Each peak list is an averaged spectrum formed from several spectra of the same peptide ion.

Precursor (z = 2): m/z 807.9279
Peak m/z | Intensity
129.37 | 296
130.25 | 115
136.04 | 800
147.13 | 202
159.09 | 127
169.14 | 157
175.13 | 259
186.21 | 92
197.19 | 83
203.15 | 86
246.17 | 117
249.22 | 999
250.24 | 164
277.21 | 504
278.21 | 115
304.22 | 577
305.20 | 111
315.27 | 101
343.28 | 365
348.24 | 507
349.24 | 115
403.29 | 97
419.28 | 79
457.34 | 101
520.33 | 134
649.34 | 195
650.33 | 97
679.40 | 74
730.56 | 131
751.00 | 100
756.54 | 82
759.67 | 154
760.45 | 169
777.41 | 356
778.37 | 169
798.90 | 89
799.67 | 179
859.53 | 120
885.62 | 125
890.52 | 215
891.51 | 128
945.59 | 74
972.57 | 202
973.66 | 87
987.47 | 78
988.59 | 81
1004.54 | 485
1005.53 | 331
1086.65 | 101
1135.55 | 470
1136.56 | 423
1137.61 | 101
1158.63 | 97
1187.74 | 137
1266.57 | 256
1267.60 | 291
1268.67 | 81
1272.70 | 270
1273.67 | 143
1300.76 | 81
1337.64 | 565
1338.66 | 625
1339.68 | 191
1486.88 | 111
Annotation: y1 147.13 | immonium W 159.09 | b2-NH3 169.14 | b2 186.21 | y2 246.17 | b3 315.27 | y3 343.28 | y4 457.34 | y6 730.56 | b7 756.54 | parent-H2O++ 798.90 | y7 859.53 | b8 885.62 | y8 or b9 972.57 | y9 1086.65 | b10 1158.63 | y10 1187.74 | b11 1272.70 | b11 13C 1273.67 | y11 1300.76 | y13 1486.88
Interpretation: KGELTNLESWNPVK
Conf.: near certain, 99%
PTMs: none | Calculated mass: 1613.8413 Da | Cleavages seen: 11 of 13 | Order not shown by the fragments: N6-L7, S9-W10

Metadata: Biological source: Zea mays. The technique used to fragment the peptides was HCD. MS2 resolution: low (0.5 m/z tolerance).